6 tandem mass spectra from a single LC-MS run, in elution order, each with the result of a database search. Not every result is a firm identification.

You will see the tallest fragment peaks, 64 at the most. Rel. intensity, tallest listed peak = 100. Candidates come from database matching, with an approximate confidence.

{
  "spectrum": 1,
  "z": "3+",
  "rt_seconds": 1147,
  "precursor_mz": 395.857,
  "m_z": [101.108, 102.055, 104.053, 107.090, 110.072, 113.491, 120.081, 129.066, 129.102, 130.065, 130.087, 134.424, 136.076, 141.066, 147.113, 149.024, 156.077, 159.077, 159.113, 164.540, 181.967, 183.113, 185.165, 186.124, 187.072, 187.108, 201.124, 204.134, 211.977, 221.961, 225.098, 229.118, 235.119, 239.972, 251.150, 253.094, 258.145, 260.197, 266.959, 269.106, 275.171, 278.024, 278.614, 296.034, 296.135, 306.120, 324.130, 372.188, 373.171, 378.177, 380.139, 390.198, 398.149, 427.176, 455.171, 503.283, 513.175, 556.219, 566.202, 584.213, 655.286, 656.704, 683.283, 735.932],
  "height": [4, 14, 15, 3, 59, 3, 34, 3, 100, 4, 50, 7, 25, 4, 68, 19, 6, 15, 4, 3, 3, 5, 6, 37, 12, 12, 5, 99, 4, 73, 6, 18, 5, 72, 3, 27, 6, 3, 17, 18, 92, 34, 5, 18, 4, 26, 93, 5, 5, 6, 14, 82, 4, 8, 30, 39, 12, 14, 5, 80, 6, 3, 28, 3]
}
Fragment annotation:
y1 +K 147.113
y2 +G 204.134
y3 +A 275.171
y4 +D 390.198
y5 +L 503.283
b2 +AN[Deamidated] 187.072
b3 +H 324.130
b4 +M 455.171
b5 +E 584.213
b6 +V 683.283
y1-H2O 129.102
y1-NH3 130.087
y2-H2O 186.124
y2-NH3 187.108
y3-NH3 258.145
y4-H2O 372.188
y4-NH3 373.171
b3-H2O 306.120
b5-H2O 566.202
a2 159.077
a3 296.135
a4 427.176
a5 556.219
a6 655.286
int. AG 129.066
int. EV-CO 201.124
int. N[Deamidated]H-CO 225.098
int. EV 229.118
int. N[Deamidated]H 253.094
int. HM 269.106
int. HME-H2O 380.139
int. HME 398.149
int. N[Deamidated]HME 513.175
imm(K) 101.108
imm(E) 102.055
imm(M) 104.053
imm(H) 110.072
Best hit: AN[Deamidated]HMEVLDAGK
Estimated confidence: secure
Alternative assignments: n/a

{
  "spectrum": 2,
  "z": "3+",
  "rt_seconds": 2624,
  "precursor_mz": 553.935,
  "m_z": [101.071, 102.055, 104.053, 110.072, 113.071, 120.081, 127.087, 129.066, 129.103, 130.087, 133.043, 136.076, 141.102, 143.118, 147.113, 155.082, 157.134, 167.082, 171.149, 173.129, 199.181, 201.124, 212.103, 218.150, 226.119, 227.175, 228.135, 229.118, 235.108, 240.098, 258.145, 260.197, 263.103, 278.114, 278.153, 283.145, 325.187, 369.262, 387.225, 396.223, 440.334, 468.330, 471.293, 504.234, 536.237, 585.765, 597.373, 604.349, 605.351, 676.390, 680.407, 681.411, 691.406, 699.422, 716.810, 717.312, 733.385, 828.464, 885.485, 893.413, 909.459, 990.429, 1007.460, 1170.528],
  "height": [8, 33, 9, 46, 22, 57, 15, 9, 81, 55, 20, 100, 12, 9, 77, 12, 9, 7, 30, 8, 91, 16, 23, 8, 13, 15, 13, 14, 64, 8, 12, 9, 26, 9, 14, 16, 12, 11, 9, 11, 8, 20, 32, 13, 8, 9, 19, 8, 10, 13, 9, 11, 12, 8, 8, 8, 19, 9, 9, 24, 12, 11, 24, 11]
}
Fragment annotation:
y1 +K 147.113
y6 733.385
y7 +C[Carbamidomethyl] 893.413
y8 +N 1007.460
y8++ 504.234
y9 +Y 1170.528
y9++ 585.765
y11++ +DF 716.810
b2 +LL 227.175
y1-H2O 129.103
y1-NH3 130.087
y2-H2O 258.145
y8-NH3 990.429
a2 199.181
imm(E) 102.055
imm(F) 120.081
imm(C(cam)) 133.043
imm(Y) 136.076
y11++ iso1 717.312
Best hit: LLDFYNC[Carbamidomethyl]TERAEK picked at isotope +1
Estimated confidence: secure
Alternative assignments: n/a

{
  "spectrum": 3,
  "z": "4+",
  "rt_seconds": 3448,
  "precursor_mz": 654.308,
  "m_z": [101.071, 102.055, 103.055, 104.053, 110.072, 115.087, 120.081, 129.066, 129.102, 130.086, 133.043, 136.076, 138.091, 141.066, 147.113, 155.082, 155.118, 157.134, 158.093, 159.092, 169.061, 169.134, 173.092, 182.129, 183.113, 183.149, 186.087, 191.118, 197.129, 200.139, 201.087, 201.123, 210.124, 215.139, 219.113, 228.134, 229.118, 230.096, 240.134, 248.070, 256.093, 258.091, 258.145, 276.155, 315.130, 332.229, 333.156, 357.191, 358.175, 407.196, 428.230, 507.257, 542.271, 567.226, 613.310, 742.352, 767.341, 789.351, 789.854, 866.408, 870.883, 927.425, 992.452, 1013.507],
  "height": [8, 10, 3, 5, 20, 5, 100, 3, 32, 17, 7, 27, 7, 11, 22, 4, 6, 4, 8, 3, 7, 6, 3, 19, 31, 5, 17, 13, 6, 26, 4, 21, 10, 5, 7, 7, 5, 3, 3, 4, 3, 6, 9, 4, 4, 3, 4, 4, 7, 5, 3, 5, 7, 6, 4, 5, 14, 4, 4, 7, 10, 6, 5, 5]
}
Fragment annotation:
y1 +K 147.113
y2 +E 276.155
y3 +M 407.196
y4 +C[Carbamidomethyl] 567.226
y6 +LS 767.341
y7 +V 866.408
y13++ 789.351
y14++ +Y 870.883
y15++ +L 927.425
b2 +QV 228.134
y1-H2O 129.102
y1-NH3 130.086
y2-H2O 258.145
b2-H2O 210.124
b3-H2O 357.191
b3-NH3 358.175
b4-H2O 428.230
b5-H2O 542.271
b6-H2O 613.310
b7-H2O 742.352
a1 101.071
a2 200.139
int. AN-CO 158.093
int. AE-CO 173.092
int. LS-H2O 183.113
int. AN 186.087
int. FA-CO 191.118
int. AE 201.087
int. LS 201.123
int. FA 219.113
int. SC[Carbamidomethyl] 248.070
int. NAE 315.130
int. FAN 333.156
imm(E) 102.055
imm(M) 104.053
imm(H) 110.072
imm(F) 120.081
imm(C(cam)) 133.043
imm(Y) 136.076
y13++ iso1 789.854
Best hit: QVFANAELYNC[Carbamidomethyl]RGSHVLSC[Carbamidomethyl]MEK picked at isotope +1
Estimated confidence: probable
Alternative assignments: n/a

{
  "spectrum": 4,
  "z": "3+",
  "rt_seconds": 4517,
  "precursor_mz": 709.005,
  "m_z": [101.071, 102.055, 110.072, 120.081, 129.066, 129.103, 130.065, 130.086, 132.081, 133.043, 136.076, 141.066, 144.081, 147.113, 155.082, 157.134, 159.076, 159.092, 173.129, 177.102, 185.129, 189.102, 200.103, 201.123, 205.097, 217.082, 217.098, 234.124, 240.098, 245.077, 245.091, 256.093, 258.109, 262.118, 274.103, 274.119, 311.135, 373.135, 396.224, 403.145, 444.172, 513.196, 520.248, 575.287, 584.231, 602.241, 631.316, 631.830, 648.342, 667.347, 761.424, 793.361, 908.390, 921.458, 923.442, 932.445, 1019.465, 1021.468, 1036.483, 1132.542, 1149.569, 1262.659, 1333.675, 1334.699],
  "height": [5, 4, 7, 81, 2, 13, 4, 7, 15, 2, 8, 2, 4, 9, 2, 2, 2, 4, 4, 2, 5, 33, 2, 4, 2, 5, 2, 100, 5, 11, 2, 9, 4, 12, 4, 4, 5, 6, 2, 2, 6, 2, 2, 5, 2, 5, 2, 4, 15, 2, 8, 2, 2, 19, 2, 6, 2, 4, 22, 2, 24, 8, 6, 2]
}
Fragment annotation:
y1 +K 147.113
y6 648.342
y7 +L 761.424
y8 +C[Carbamidomethyl] 921.458
y9 +D 1036.483
y10 +I 1149.569
y10++ 575.287
y11 +I 1262.659
y11++ 631.830
y12++ +A 667.347
y17++ 932.445
b2 +[Carbamidomethyl]-GF 262.118
y1-H2O 129.103
y1-NH3 130.086
y6-NH3 631.316
y9-NH3 1019.465
y10-NH3 1132.542
y17-H2O++ 923.442
a2 234.124
int. GT-H2O 141.066
int. AI-CO 157.134
int. GT 159.076
int. FG-CO 177.102
int. AI 185.129
int. QA 200.103
int. FG 205.097
int. TD 217.082
int. EQ-H2O 240.098
int. DE 245.077
int. GTD-H2O 256.093
int. EQ 258.109
int. GTD 274.103
int. DEQ 373.135
int. GTDE 403.145
int. DEQA 444.172
imm(Q) 101.071
imm(E) 102.055
imm(F) 120.081
imm(C(cam)) 133.043
Best hit: [Carbamidomethyl]-GFGTDEQAIIDC[Carbamidomethyl]LGSRSNK
Estimated confidence: outside chance
Alternative assignments: GFGTDE[Carbamidomethyl]QAIIDC[Carbamidomethyl]LGSRSNK (outside chance); GFGTD[Carbamidomethyl]EQAIIDC[Carbamidomethyl]LGSRSNK (outside chance)
Too few site-determining ions to place the modification firmly.

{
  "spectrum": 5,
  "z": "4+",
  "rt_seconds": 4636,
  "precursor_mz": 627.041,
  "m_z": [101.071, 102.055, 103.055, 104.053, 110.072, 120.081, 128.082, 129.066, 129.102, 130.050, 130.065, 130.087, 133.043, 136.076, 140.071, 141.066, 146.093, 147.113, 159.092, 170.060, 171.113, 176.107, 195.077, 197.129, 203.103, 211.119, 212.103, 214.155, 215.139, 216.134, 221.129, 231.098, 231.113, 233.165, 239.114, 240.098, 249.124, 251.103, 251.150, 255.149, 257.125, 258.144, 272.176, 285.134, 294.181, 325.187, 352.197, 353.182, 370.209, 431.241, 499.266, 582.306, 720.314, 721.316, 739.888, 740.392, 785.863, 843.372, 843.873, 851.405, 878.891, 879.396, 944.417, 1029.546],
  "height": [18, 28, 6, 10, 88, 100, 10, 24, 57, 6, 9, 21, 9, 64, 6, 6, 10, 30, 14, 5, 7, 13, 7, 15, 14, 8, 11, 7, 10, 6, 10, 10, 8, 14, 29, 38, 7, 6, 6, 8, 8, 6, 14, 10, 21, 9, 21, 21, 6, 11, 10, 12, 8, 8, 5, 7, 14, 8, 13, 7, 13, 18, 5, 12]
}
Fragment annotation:
y1 +K 147.113
y2 +F 294.181
y3 +H 431.241
y5 +C[Carbamidomethyl]E 720.314
y12++ 785.863
y13++ +D 843.372
y14++ +A 878.891
b2 +QQ 257.125
b3 +L 370.209
y1-H2O 129.102
y1-NH3 130.087
b2-H2O 239.114
b2-NH3 240.098
b3-H2O 352.197
b3-NH3 353.182
b4-H2O 499.266
a1 101.071
int. TE-CO 203.103
int. FT-CO 221.129
int. TE 231.098
int. FT-H2O 231.113
int. FT 249.124
int. HF 285.134
imm(E) 102.055
imm(M) 104.053
imm(H) 110.072
imm(F) 120.081
imm(C(cam)) 133.043
imm(Y) 136.076
y5 iso1 721.316
y13++ iso1 843.873
y14++ iso1 879.396
Best hit: QQLFTEADYLRMTADC[Carbamidomethyl]EHFK picked at isotope +2
Estimated confidence: probable
Alternative assignments: n/a

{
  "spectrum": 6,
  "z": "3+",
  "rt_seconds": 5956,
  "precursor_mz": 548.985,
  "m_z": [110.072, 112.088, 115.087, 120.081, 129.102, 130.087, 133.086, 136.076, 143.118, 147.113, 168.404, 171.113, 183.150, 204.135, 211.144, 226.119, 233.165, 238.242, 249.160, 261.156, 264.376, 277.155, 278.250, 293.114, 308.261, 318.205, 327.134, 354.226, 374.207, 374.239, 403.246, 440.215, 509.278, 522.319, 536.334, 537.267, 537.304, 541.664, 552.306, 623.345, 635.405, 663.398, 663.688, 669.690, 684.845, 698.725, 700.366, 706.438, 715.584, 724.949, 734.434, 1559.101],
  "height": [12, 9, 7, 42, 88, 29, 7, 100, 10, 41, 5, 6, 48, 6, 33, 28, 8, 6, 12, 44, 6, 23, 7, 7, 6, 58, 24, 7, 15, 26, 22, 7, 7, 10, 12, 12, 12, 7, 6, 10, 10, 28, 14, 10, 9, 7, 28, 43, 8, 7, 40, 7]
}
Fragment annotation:
y1 +K 147.113
y2 +N 261.156
y3 +I 374.239
y4 +Y 537.304
y5 +Y 700.366
b3 +VFR 403.246
b5 +FI 663.398
b6 +A 734.434
y1-H2O 129.102
y1-NH3 130.087
a5 635.405
a6 706.438
int. PLY 374.207
int. LYY 440.215
int. PLYY 537.267
imm(R-NH3) 112.088
imm(F) 120.081
imm(Y) 136.076
Best hit: VFRFIAPLYYINK picked at isotope +1
Estimated confidence: secure
Alternative assignments: n/a

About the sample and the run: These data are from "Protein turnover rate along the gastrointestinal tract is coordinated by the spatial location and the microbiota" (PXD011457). Source organism: Mus musculus. Epithelial cells were lysed in boiling SDS buffer, digested with LysC by FASP and fractionated by SAX into pH fractions. Mucus samples were prepared by FASP with guanidinium chloride. Analysis was by nanoLC-MS/MS on a Q Exactive. Precursor fragmentation: HCD.